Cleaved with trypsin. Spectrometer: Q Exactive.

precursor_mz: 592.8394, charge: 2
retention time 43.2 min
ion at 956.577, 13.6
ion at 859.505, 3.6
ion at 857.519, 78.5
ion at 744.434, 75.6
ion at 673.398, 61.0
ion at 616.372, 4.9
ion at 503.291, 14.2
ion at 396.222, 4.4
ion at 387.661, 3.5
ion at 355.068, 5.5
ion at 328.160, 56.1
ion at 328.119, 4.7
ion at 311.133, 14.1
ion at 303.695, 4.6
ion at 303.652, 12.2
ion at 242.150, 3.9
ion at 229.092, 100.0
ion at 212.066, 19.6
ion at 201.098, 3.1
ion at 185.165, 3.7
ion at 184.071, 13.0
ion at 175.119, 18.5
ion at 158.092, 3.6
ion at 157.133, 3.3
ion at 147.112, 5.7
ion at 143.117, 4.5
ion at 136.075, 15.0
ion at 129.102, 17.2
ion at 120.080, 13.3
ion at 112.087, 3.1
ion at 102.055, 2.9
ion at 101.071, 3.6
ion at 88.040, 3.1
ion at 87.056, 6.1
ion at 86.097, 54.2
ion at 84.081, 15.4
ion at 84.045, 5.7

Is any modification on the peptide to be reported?
No, none to report.

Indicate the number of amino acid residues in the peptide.
A total of 12 residues.

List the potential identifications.
* NNVLAGLSAGLR	99%

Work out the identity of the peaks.
229.092 is b2, 857.519 is y9, 744.434 is y8, 673.398 is y7, 328.160 is b3, 86.097 is L/I immonium, 212.066 is b2-NH3, 175.119 is y1, 503.291 is y5, 311.133 is b3-NH3, 956.577 is y10, 87.056 is a1, 616.372 is y6, 242.150 is int(LAG), 158.092 is y1-NH3, 112.087 is R-NH3 immonium, 201.098 is a2

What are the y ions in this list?
y1, y5, y6, y7, y8, y9 and y10.

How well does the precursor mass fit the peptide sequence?
The expected m/z is 592.8409, making the error -2.6 ppm.